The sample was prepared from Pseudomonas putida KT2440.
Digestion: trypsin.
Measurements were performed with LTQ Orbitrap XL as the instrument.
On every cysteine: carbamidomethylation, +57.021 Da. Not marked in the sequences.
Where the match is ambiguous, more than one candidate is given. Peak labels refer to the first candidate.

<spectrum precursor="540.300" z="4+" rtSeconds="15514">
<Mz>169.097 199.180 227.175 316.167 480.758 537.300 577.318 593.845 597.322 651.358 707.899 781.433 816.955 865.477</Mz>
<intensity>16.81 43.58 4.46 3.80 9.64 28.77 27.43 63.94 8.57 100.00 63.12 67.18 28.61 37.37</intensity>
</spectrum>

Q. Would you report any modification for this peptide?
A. None to report.

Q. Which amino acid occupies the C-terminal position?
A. R, that is, arginine.

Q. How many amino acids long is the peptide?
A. 18 amino acid residues.

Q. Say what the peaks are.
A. y7++ = 480.758 | y8++ = 537.300 | y9++ = 593.845 | y10++ = 651.358 | y11++ = 707.899 | y12++ = 781.433 | y13++ = 816.955 | y14++ = 865.477 | y14+++ = 577.318 | b2+ = 227.175 | b6+ = 597.322 | a2+ = 199.180 | int(PA) = 169.097 | int(PAF) = 316.167

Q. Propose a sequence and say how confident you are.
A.
1) LLSDPAFLDILTHFRFPR (firm, 99%)